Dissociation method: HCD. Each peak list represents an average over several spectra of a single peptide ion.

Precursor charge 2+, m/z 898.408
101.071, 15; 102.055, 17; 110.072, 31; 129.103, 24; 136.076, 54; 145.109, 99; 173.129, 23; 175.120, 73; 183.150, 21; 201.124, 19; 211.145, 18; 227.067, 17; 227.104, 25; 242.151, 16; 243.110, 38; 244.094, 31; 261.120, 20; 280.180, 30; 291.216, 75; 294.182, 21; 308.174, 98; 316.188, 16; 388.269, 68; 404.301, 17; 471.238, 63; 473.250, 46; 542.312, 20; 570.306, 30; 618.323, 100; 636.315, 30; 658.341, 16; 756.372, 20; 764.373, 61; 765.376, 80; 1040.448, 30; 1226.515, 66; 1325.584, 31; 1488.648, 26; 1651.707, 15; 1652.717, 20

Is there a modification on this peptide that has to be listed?
Yes, the following: an iTRAQ 4-plex tag on the N-terminus and carbamidomethylation on C7.

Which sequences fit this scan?
[iTRAQ4plex]-YYVGEFC[Carbamidomethyl]DNLSER (very strong)

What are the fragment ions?
imm E (102.055); imm Y (136.076); intact tag (145.109); internal LS-CO (173.129); y1 (175.120); internal LS (201.124); a1 (280.180); b1 (308.174); b2 (471.238); a3 (542.312); b3 (570.306); y5 (618.323); b5 (756.372); y8 (1040.448); y10 (1226.515); y11 (1325.584); y12 (1488.648)

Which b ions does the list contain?
b1, b2, b3 and b5.

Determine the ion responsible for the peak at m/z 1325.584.
The signal at m/z 1325.584 corresponds to y11, namely the last 11 residues (VGEFCDNLSER), charge 1+.

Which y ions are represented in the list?
y1, y5, y8, y10, y11 and y12.